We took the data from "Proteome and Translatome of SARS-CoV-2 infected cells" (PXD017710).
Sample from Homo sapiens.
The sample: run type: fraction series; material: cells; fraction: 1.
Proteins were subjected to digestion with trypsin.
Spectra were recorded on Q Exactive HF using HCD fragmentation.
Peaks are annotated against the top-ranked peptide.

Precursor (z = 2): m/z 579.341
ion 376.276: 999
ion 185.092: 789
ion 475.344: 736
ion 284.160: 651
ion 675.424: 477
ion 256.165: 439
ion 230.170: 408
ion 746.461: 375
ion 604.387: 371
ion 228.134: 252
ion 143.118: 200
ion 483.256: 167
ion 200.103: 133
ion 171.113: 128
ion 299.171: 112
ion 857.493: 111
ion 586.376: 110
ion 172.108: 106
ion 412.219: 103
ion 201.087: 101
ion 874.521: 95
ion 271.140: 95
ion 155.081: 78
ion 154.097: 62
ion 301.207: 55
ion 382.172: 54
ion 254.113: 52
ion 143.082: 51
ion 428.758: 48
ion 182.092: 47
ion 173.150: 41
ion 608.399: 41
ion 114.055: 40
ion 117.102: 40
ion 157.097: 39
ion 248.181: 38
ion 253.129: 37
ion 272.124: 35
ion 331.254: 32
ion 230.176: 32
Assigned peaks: 376.276 [y1 +K(tmt)], 475.344 [y2 +V], 604.387 [y3 +E], 675.424 [y4 +A], 746.461 [y5 +A], 874.521 [y6 +Q], 114.055 [b1 +(ac)-A], 185.092 [b2 +A], 284.160 [b3 +V], 412.219 [b4 +Q], 483.256 [b5 +A], 586.376 [y3-H2O], 857.493 [y6-NH3], 428.758 [y6-H2O++], 157.097 [a2], 256.165 [a3], 143.082 [int AA], 143.118 [int AV-CO], 171.113 [int AV], 172.108 [int QA-CO], 200.103 [int QA], 201.087 [int AE], 228.134 [int VQ], 254.113 [int AAE-H2O], 271.140 [int QAA], 272.124 [int AAE], 299.171 [int AVQ], 230.170 [tag ion]
Match: (ac)-AAVQAAEVK(tmt)
ID confidence: 0.99
Runners-up: none
PTMs: acetylation on the N-terminus and a TMT 6/10/11-plex tag on K9; Calculated monoisotopic mass: 1156.6655 Da; Bond coverage: 8 of 8; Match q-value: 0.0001; Protein's organism: Homo sapiens